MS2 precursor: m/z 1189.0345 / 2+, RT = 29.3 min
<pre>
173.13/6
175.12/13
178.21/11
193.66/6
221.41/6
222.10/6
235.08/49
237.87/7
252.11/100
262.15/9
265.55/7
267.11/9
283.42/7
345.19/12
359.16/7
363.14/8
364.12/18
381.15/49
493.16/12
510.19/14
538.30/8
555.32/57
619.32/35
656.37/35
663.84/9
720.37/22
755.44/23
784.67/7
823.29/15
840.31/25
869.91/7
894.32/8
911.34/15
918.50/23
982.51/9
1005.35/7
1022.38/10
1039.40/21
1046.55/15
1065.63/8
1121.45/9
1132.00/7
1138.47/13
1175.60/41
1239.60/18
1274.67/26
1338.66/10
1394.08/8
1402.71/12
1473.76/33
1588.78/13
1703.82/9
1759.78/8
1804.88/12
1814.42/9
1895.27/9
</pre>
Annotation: 175.12 y1; 235.08 b2-NH3; 252.11 b2; 262.15 y2; 267.11 int(HE); 345.19 y3-CH4SO; 363.14 b3-H2O; 364.12 b3-NH3; 381.15 b3; 493.16 b4-NH3; 510.19 b4; 555.32 y5-CH4SO; 619.32 y5; 656.37 y6-CH4SO; 720.37 y6; 755.44 y7-CH4SO; 823.29 b7-NH3; 840.31 b7; 894.32 b8-NH3; 911.34 b8; 918.50 y8-CH4SO; 982.51 y8; 1022.38 b9-NH3; 1039.40 b9; 1046.55 y9-CH4SO; 1121.45 b10-NH3; 1132.00 y19 2+; 1138.47 b10; 1175.60 y10-CH4SO; 1239.60 y10; 1274.67 y11-CH4SO; 1338.66 y11; 1473.76 y13-CH4SO; 1588.78 y14-CH4SO
Top candidate: NHEETNDAQVEQYVTPIM[Oxidation]SR
Estimated probability: 99%
Precursor error: -4.5 ppm; Intensity explained: 81%; Bond coverage: 13 of 19; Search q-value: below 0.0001; Organism: Flavobacterium johnsoniae; Stretches of unproven order: T5-D7, E11-Q12, Y13-V14, P16-M18

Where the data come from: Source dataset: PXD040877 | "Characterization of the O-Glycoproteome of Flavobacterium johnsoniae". The sample was prepared from Flavobacterium johnsoniae UW101. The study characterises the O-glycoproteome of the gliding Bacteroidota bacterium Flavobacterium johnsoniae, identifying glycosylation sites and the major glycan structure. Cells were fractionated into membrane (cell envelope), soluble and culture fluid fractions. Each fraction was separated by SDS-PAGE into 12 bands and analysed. The sample: strain: UW101; material: soluble fraction; extract: SDS-PAGE gel bands, trypsin digest. The peptides come from proteins digested with trypsin. MS instrument: Orbitrap Fusion Lumos.